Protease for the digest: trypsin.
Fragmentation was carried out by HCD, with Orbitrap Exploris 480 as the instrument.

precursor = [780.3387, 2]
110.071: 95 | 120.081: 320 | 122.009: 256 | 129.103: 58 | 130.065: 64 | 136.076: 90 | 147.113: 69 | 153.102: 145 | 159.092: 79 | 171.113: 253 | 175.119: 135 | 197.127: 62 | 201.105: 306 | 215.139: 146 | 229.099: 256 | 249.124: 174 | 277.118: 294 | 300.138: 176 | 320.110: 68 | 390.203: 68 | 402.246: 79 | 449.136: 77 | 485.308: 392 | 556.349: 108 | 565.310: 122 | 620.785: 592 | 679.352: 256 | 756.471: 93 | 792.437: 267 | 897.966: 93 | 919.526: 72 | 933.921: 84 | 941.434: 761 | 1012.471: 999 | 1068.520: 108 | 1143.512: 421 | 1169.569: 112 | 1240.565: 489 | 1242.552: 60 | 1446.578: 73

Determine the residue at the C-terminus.
Residue: arginine (R).

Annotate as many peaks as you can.
y1	175.119
y3	402.246
y4	565.310
y5	679.352
y6	792.437
y7	941.434
y8	1012.471
y9	1143.512
y10	1240.565
y10^2	620.785
y12	1446.578
b2	171.113
b3	320.110
b2-18	153.102
internal-PM-28	201.105
internal-PM	229.099
internal-PMA	300.138
internal-C[Methylthio]PMA	449.136
Y immonium	136.076

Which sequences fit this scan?
LGC[Methylthio]PMAC[Methylthio]LNYNIR
Reliability: confident
Probably mixed in: FELTC[Methylthio]YSLAPQIK (2+, m/z 779.89): y1 147.113, b2 277.118, b3 390.203, y4 485.308, y5 556.349, y8 919.526, y9 1068.520, y10 1169.569